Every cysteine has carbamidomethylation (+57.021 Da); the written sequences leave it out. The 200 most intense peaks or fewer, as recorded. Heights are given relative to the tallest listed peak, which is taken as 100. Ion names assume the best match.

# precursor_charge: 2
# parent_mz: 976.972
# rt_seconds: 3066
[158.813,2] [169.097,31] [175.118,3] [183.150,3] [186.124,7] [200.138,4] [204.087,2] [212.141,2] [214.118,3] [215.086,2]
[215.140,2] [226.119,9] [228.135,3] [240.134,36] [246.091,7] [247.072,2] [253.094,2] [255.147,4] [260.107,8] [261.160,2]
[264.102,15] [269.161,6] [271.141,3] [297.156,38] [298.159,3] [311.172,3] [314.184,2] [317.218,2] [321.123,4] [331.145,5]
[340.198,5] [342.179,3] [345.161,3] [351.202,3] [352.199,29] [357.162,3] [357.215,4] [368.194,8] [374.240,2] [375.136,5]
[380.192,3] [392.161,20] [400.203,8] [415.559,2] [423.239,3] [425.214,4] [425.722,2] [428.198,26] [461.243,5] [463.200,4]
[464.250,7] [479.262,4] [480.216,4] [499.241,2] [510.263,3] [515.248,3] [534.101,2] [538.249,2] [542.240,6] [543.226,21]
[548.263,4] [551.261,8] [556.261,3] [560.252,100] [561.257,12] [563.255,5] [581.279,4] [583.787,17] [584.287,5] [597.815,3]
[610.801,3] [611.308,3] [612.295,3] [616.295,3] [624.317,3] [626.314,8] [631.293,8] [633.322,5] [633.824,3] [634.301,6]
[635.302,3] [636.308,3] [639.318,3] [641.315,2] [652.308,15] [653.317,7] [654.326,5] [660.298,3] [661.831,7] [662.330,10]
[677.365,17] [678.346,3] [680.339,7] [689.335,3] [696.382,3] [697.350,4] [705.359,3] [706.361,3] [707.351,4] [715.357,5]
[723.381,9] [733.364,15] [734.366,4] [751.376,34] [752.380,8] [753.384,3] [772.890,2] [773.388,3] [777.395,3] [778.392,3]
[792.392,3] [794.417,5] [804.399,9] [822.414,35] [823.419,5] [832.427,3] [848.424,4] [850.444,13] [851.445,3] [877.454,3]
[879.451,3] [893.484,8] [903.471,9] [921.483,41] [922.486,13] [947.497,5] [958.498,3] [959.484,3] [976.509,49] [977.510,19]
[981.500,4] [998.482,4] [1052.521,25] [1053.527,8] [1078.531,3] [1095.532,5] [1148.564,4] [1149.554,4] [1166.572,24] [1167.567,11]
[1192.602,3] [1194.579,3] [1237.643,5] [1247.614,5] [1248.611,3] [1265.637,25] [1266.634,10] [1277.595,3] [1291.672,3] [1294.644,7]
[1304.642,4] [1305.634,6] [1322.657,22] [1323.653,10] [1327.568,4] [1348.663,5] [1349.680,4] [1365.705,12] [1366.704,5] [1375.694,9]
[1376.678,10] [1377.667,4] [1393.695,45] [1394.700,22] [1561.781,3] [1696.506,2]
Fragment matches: 264.102 is y2 +MN; 321.123 is y3 +G; 392.161 is y4 +A; 463.200 is y5 +A; 560.252 is y6 +P; 631.293 is y7 +A; 169.097 is b2 +AP; 226.119 is b3 +G; 551.261 is b6 +STH; 652.308 is b7 +T; 751.376 is b8 +V; 822.414 is b9 +A; 921.483 is b10 +V; 461.243 is b10^2; 1052.521 is b11 +M; 1166.572 is b12 +N; 583.787 is b12^2; 1265.637 is b13 +V; 633.322 is b13^2; 1322.657 is b14 +G; 661.831 is b14^2; 1393.695 is b15 +A; 697.350 is b15^2; 1561.781 is b17 +PA; 246.091 is y2-H2O; 247.072 is y2-NH3; 375.136 is y4-NH3; 543.226 is y6-NH3; 634.301 is b7-H2O; 733.364 is b8-H2O; 804.399 is b9-H2O; 903.471 is b10-H2O; 1148.564 is b12-H2O; 1247.614 is b13-H2O; 624.317 is b13-H2O^2; 1304.642 is b14-H2O; 1305.634 is b14-NH3; 1375.694 is b15-H2O; 1376.678 is b15-NH3; 772.890 is b17-NH3^2; 723.381 is a8; 794.417 is a9; 893.484 is a10; 1237.643 is a13; 1365.705 is a15; 186.124 is internal-NV-CO; 214.118 is internal-NV; 228.135 is internal-VGA; 240.134 is internal-APA; 260.107 is internal-AGM; 271.141 is internal-NVG; 297.156 is internal-GAPA; 311.172 is internal-APAA; 331.145 is internal-AAGM; 342.179 is internal-NVGA; 345.161 is internal-VMN; 428.198 is internal-PAAGM; 298.159 is internal-GAPA iso1; 561.257 is y6 iso1; 584.287 is b12^2 iso1; 633.824 is b13^2 iso1; 635.302 is b7-H2O iso1; 653.317 is b7 iso1; 654.326 is b7 iso2; 662.330 is b14^2 iso1; 734.366 is b8-H2O iso1; 752.380 is b8 iso1; 753.384 is b8 iso2; 773.388 is b17-NH3^2 iso1; 823.419 is b9 iso1; 922.486 is b10 iso1; 1053.527 is b11 iso1; 1167.567 is b12 iso1; 1248.611 is b13-H2O iso1; 1266.634 is b13 iso1; 1323.653 is b14 iso1; 1366.704 is a15 iso1; 1394.700 is b15 iso1
Best candidate: APGSTHTVAVMNVGAPAAGMN
Assignment confidence: 99%
Runners-up: nothing close
Mods: none
Theoretical neutral mass: 1951.9244 Da
Protein: ATP-dependent 6-phosphofructokinase (PFKM, A0A6J2CYR1)

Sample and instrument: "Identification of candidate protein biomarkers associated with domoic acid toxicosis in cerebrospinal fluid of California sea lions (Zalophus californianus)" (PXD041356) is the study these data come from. The material is from Zalophus californianus. The sample: material: cerebrospinal fluid; setting: stranded animals in rehabilitation, collected post-mortem. Digestion was done with trypsin. MS instrument: Orbitrap Fusion Lumos.